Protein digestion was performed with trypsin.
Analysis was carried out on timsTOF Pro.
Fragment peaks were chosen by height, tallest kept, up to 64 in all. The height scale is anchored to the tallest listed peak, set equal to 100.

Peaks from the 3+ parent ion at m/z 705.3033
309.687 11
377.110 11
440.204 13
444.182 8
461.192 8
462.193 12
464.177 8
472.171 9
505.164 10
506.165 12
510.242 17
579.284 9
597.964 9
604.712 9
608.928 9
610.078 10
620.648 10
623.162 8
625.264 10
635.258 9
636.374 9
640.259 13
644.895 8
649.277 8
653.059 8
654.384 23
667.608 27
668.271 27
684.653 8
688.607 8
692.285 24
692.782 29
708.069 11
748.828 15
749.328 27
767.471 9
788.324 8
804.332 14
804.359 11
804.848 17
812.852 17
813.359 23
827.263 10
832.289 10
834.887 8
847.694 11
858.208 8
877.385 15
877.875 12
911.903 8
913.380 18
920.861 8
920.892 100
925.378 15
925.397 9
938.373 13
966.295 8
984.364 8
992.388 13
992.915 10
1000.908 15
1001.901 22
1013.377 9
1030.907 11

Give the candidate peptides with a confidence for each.
1) LC[Carbamidomethyl]SEQLSQQDHYDFGMR (firm, 99%)

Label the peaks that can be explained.
920.892 y15++, 692.782 y11++ isotope, 667.608 y16+++, 692.285 y11++, 813.359 y13++ isotope, 510.242 y4, 812.852 y13++, 877.385 y14++, 1000.908 y16++, 748.828 y12++, 992.388 y16-NH3++, 640.259 y10-NH3++, 377.110 C[Carbamidomethyl]SE internal, 804.359 y13-NH3++, 505.164 C[Carbamidomethyl]SEQ internal, 625.264 y5, 925.397 y7, 911.903 y15-H2O++, 788.324 y6